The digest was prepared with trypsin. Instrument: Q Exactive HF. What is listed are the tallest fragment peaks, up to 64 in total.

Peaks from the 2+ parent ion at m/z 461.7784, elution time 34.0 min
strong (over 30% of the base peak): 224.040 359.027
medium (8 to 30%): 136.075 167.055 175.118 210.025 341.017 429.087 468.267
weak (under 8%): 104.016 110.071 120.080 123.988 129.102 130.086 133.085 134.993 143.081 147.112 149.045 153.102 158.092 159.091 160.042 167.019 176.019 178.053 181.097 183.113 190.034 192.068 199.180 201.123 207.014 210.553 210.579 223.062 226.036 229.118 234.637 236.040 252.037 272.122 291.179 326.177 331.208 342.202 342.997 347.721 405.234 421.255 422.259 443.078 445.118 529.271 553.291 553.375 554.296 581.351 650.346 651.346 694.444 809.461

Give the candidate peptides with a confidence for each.
LDLLHGVR, probability 0.99

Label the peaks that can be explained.
110.071 = immonium H, 158.092 = y1-NH3, 175.118 = y1, 201.123 = a2, 229.118 = b2, 234.637 = y4²⁺, 291.179 = y5²⁺, 331.208 = y3, 342.202 = b3, 347.721 = y6²⁺, 405.234 = y7²⁺, 468.267 = y4, 581.351 = y5, 809.461 = y7

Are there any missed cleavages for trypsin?
There are none.